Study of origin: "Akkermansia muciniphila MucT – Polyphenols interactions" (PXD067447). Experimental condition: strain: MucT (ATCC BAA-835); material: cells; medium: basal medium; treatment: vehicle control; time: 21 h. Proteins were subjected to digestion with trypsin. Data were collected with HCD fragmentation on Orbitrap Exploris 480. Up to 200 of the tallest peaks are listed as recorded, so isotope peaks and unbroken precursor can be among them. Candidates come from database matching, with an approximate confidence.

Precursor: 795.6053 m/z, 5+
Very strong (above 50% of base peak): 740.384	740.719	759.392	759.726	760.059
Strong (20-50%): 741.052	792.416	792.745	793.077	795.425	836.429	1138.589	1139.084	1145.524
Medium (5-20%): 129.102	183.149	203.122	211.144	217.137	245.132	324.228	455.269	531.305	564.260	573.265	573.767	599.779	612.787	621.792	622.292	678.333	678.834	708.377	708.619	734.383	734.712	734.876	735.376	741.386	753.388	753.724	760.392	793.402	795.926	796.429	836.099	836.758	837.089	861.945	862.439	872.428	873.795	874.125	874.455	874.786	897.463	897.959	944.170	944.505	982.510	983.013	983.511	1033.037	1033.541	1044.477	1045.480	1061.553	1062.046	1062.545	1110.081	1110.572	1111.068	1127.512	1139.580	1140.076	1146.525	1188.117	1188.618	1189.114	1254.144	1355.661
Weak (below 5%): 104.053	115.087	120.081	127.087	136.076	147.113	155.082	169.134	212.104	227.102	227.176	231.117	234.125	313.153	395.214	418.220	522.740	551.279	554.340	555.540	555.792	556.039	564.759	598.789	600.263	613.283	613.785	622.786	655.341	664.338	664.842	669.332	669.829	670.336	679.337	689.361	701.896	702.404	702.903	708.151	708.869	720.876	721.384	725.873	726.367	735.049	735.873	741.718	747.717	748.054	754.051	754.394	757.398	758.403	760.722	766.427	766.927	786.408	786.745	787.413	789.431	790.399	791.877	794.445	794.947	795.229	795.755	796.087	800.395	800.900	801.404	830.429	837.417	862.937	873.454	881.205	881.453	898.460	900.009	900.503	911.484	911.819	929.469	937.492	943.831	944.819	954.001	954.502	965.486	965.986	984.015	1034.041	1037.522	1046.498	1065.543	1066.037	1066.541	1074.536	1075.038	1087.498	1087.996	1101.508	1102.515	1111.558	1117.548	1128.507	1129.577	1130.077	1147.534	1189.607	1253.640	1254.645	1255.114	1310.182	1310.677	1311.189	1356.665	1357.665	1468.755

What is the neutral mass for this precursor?
3972.990 Da, which is the difference m/z − 1.00728 multiplied by 5.

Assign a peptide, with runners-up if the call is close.
NFRLPEDGDTPIIMVGPGTGIAPFRAFWEERAASGAK
ID confidence: 99%

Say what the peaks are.
104.05: immonium M, 120.08: immonium F, 127.09: internal-GP-CO, 129.10: y1-H2O, 147.11: y1, 155.08: internal-GP, 183.15: internal-LP-CO, 203.12: internal-MV-CO, 211.14: internal-LP, 212.10: internal-GPG, 217.14: internal-IM-CO, 227.10: internal-PE, 227.18: internal-II, 231.12: internal-MV, 234.13: a2, 245.13: internal-IM, 313.15: internal-GPGT, 324.23: internal-PII, 395.21: y8++, 418.22: b3, 455.27: internal-PIIM, 522.74: b9++, 531.31: b4, 554.34: internal-PIIMV, 564.26: b10-H2O++, 564.76: b10-H2O++ 13C, 573.27: b10++, 573.77: b10++ 13C, 612.79: b11-H2O++, 613.28: b11-H2O++ 13C, 613.79: b11-H2O++ 13C2, 621.79: b11++, 622.29: b11++ 13C, 655.34: y18+++, 669.33: b12-H2O++, 669.83: b12-H2O++ 13C, 670.34: b12-H2O++ 13C2, 678.33: b12++, 678.83: b12++ 13C, 679.34: b12++ 13C2, 725.87: b13-H2O++, 726.37: b13-NH3++, 734.88: b13++, 735.38: b13++ 13C, 735.87: b13++ 13C2, 740.38: y21+++, 740.72: y21+++ 13C, 741.05: y21+++ 13C2, 741.39: y21+++ 13C3, 757.40: b6, 758.40: b6 13C, 759.39: y22+++, 759.73: y22+++ 13C, 760.06: y22+++ 13C2, 760.39: y22+++ 13C3, 789.43: y8, 791.88: b14-NH3++, 792.42: y23+++, 792.75: y23+++ 13C, 793.08: y23+++ 13C2, 800.40: b14++, 800.90: b14++ 13C, 801.40: b14++ 13C2, 836.10: y24+++, 836.43: y24+++ 13C, 836.76: y24+++ 13C2, 837.09: y24+++ 13C3, 861.95: y15++, 862.44: y15++ 13C, 862.94: y15++ 13C2, 872.43: b7, 873.80: y25+++, 874.13: y25+++ 13C, 874.46: y25+++ 13C2, 874.79: y25+++ 13C3, 897.46: y16++, 897.96: y16++ 13C, 898.46: y16++ 13C2, 911.48: y26+++, 911.82: y26+++ 13C, 943.83: y27+++, 944.17: y27+++ 13C, 944.51: y27+++ 13C2, 954.00: y17++, 954.50: y17++ 13C, 982.51: y18++, 983.01: y18++ 13C, 983.51: y18++ 13C2, 984.02: y18++ 13C3, 1033.04: y19++, 1033.54: y19++ 13C, 1034.04: y19++ 13C2, 1044.48: b9, 1045.48: b9 13C, 1061.55: y20++, 1062.05: y20++ 13C, 1062.55: y20++ 13C2, 1110.08: y21++, 1127.51: b10-H2O, 1128.51: b10-H2O 13C, 1129.58: y22-H2O++, 1130.08: y22-H2O++ 13C, 1138.59: y22++, 1139.08: y22++ 13C, 1139.58: y22++ 13C2, 1140.08: y22++ 13C3, 1145.52: b10, 1146.53: b10 13C, 1147.53: b10 13C2, 1188.12: y23++, 1188.62: y23++ 13C, 1189.11: y23++ 13C2, 1189.61: y23++ 13C3, 1253.64: y24++, 1254.14: y24++ 13C, 1254.65: y24++ 13C2, 1310.18: y25++, 1310.68: y25++ 13C, 1311.19: y25++ 13C2, 1355.66: b12, 1356.67: b12 13C, 1357.67: b12 13C2, 1468.76: b13